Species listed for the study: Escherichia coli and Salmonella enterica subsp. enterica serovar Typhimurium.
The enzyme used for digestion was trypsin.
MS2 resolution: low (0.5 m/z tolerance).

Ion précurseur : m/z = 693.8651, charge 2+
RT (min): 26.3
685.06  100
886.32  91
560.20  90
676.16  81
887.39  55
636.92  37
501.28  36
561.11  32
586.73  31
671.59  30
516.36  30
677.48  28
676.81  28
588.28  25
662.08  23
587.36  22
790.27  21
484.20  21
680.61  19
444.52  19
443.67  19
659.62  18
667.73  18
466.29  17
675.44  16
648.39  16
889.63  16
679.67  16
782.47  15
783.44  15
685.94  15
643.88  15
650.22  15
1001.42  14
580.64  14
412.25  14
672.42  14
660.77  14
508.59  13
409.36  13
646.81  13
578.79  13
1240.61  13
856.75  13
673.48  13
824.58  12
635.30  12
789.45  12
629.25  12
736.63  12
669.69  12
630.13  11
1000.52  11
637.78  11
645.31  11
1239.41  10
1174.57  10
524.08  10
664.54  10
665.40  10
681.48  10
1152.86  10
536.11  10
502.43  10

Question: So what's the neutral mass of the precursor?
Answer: In daltons, 1385.716, from (m/z − 1.00728) × 2.

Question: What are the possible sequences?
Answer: LTGDNPTTANAIAK (0.99)

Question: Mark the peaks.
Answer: 516.36 (y5); 587.36 (y6); 789.45 (y8); 886.32 (y9); 1000.52 (y10); 586.73 (y12^2); 501.28 (b5); 1240.61 (b13); 484.20 (b5-NH3); 782.47 (b8-H2O); 685.06 (prec-H2O^2); 502.43 (b5 isotope); 887.39 (y9 isotope)

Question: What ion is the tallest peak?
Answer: The peak at m/z 685.06 belongs to prec-H2O^2, i.e. the whole peptide after loss of water.

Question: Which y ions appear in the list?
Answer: y5, y6, y8, y9, y10 and y12.

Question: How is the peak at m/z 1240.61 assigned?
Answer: For m/z 1240.61, the assignment is b13: the first 13 residues (LTGDNPTTANAIA), charge 1+.

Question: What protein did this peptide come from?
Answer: Copper-exporting P-type ATPase (copA, Q8XD24, Escherichia coli), residues 672 to 685; the same sequence is also encoded elsewhere (other genes: 9).